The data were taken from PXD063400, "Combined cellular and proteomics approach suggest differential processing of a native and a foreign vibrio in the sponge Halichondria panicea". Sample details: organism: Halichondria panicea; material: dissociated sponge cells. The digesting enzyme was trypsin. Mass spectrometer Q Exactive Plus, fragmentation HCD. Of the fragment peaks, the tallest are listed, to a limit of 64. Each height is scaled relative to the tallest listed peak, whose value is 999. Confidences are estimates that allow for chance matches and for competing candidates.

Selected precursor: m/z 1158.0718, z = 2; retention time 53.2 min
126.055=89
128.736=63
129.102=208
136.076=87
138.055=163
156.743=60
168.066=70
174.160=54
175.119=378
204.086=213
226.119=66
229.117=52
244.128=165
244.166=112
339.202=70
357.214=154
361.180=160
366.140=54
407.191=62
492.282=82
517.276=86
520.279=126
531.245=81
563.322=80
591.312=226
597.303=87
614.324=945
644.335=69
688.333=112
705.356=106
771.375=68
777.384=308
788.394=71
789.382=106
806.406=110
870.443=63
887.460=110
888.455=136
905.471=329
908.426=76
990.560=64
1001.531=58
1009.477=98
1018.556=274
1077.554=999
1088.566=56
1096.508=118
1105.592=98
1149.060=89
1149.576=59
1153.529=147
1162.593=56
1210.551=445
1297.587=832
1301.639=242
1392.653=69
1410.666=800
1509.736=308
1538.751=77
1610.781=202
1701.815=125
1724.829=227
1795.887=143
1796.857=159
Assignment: KDLYANTVLSGGSTM[+15.9949]FPGVADR
Posterior probability: 0.99
Other contenders: nothing close
Formula: C100H159N27O34S | Backbone bonds with an ion: 17 of 21 | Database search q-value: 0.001
Fragment matches:
ion	m/z
y1	175.119
y3	361.180
y5	517.276
y6	614.324
y8	908.426
y9	1009.477
y10	1096.508
y11	1153.529
y12	1210.551
y13	1297.587
y14	1410.666
y15	1509.736
y16	1610.781
y17	1724.829
y18	1795.887
b2	244.128
b3	357.214
b4	520.279
b5	591.312
b6	705.356
b7	806.406
b8	905.471
b9	1018.556
b10	1105.592
b11	1162.593
b16	1701.815
y6-NH3	597.303
y14-H2O	1392.653
b2-H2O	226.119
b3-H2O	339.202
b6-NH3	688.333
b7-H2O	788.394
b7-NH3	789.382
b8-H2O	887.460
b8-NH3	888.455
b9-NH3	1001.531
b10-NH3	1088.566
a4	492.282
a5	563.322
a9	990.560
precursor-H2O++	1149.060
internal DL	229.117
Y immonium	136.076